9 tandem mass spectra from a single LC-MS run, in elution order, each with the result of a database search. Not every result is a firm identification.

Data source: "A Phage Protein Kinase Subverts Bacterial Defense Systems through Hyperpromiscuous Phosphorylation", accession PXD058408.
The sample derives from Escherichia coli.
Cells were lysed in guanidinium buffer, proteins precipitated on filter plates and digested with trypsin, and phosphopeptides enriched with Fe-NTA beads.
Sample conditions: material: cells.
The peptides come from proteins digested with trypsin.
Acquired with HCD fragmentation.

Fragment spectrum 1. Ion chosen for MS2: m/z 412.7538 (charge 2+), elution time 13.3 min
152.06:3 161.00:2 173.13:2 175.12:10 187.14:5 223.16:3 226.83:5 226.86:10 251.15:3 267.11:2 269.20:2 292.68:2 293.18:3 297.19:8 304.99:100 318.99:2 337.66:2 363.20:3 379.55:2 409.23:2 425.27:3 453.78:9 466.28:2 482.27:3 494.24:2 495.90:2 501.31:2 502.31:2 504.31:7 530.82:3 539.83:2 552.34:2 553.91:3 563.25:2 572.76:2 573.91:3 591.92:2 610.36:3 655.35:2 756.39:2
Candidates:
  TIKPHTK, low
Fragment matches: {"a2": 187.14, "y4": 482.27, "y5": 610.36}

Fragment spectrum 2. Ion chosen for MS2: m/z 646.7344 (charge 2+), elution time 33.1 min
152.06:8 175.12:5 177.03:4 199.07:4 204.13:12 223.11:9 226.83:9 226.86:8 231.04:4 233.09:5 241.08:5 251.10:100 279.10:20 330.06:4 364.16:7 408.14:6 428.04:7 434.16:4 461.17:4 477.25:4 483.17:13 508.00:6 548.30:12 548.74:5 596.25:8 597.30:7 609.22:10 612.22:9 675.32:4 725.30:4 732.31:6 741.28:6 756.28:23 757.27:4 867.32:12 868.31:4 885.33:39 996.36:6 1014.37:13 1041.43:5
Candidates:
  DYEC[+57.0215]LC[+305.0682]GK, high
Intensity explained: 47%
Bonds covered: 4 of 7
Protein: DNA-directed RNA polymerase subunit beta' (rpoC, P0A8T8)
Fragment matches: {"y2": 204.13, "a2": 251.10, "b2": 279.10, "b3": 408.14, "y4": 725.30, "y5": 885.33, "y6-H2O": 996.36, "y6": 1014.37}

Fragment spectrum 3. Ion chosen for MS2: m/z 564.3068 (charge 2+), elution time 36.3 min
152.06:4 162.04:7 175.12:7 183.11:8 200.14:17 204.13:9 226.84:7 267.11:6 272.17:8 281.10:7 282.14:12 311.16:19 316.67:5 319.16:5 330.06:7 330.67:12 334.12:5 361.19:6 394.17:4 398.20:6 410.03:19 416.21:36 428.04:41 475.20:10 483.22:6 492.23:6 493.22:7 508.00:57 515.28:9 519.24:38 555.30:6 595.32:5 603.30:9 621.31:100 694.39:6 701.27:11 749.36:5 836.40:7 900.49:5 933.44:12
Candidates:
  QVGSGAIVPN[+0.9840]GK, high
Intensity explained: 17%
Bonds covered: 3 of 11
Fragment matches: {"a2": 200.14, "y2": 204.13, "y3": 319.16, "y4-H2O": 398.20, "y4": 416.21, "b6-NH3": 483.22, "prec-H2O++": 555.30, "b7-H2O": 595.32, "b8-H2O": 694.39}

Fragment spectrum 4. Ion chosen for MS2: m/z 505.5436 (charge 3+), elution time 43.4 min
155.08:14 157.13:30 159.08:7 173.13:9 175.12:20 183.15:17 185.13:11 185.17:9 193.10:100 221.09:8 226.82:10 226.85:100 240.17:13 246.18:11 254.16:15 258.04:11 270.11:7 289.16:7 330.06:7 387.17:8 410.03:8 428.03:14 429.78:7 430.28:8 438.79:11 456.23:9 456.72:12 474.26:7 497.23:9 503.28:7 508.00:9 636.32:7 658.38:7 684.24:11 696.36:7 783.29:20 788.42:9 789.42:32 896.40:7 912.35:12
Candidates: unidentified

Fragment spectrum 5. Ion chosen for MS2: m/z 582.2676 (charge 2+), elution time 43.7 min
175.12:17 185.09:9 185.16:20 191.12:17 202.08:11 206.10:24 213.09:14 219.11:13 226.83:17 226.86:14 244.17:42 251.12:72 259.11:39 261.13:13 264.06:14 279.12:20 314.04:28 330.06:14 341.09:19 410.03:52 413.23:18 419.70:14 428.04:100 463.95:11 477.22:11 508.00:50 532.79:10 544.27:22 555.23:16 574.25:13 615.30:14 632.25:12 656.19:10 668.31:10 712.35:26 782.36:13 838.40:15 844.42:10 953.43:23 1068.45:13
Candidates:
  FAYNINNNGH, high
Intensity explained: 8%
Bonds covered: 4 of 9
Protein: Maltoporin (lamB, Q8X5W7)
Cleavage: one end was not made by the enzyme
Fragment matches: {"a2": 191.12, "b2": 219.11, "y5": 555.23, "y6": 668.31, "y7": 782.36}

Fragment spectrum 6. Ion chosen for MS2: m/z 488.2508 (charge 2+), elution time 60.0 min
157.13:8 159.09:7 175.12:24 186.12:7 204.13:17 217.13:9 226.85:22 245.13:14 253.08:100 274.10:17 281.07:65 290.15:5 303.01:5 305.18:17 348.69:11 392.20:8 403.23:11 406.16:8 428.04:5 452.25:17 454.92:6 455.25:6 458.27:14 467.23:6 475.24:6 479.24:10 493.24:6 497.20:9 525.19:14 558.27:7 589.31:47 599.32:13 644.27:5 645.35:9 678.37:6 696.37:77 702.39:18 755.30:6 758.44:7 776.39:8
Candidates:
  SGEIWIDR, very high
Intensity explained: 21%
Bonds covered: 5 of 7
Protein: Glutamine--tRNA ligase (glnS, Q8X9H8)
Cleavage: one end was not made by the enzyme
Fragment matches: {"immonium W": 159.09, "y1": 175.12, "b3": 274.10, "y2": 290.15, "y3": 403.23, "prec-H2O++": 479.24, "y4": 589.31, "y5": 702.39}

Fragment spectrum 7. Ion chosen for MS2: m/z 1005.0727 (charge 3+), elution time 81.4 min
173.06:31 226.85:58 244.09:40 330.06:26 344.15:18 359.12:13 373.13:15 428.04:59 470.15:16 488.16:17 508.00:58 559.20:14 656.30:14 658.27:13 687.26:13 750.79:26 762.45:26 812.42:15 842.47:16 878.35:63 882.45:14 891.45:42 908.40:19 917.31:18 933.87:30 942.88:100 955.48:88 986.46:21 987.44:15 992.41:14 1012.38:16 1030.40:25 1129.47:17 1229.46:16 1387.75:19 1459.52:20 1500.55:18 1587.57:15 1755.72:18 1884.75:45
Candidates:
  DGAEDAQDDLVPSIQDDGC[+57.0215]ESGAC[+305.0682]KI, very low
Fragment matches: {"b2": 173.06, "b3": 244.09, "int. DDL": 344.15, "int. QDD": 359.12, "b4": 373.13, "b5-H2O": 470.15, "b5": 488.16, "b6": 559.20, "b7": 687.26, "b9": 917.31, "y15-H2O++": 933.87, "y15++": 942.88, "y16++": 992.41, "b10-H2O": 1012.38, "b10": 1030.40, "b11": 1129.47, "y9": 1229.46, "y11": 1459.52, "y12": 1587.57, "y15": 1884.75}

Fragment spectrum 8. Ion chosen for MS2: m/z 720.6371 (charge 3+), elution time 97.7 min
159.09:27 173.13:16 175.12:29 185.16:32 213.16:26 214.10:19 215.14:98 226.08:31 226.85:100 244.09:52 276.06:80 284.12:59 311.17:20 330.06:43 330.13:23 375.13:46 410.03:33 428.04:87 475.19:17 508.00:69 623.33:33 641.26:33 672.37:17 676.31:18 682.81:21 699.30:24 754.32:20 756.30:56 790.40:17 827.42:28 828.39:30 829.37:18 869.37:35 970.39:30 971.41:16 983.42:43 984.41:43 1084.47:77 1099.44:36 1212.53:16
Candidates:
  DC[+57.0215]VLVDDMIDTGGTLC[+305.0682]K, low
Fragment matches: {"b2": 276.06, "b3": 375.13, "y7": 984.41, "y8": 1099.44, "y9": 1212.53}

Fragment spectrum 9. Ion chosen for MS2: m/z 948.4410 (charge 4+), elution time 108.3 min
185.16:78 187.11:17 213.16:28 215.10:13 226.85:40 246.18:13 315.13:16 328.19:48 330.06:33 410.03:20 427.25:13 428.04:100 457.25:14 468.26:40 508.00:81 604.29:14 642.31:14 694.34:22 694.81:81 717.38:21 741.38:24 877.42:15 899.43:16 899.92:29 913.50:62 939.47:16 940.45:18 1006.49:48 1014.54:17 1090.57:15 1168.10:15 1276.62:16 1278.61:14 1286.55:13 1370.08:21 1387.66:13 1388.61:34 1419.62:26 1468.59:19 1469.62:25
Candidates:
  LVDVAQDLVVTEDDC[+305.0682]GTHEGIMMTPVIEGGDVK, very low
Fragment matches: {"a2": 185.16, "b2": 213.16, "y2": 246.18, "int. AQD": 315.13, "b3": 328.19, "b4": 427.25, "y9++": 457.25, "y6": 604.29, "y7": 717.38, "b7": 741.38, "y9": 913.50, "y10": 1014.54, "y12": 1276.62, "y23++": 1370.08, "y24++": 1419.62}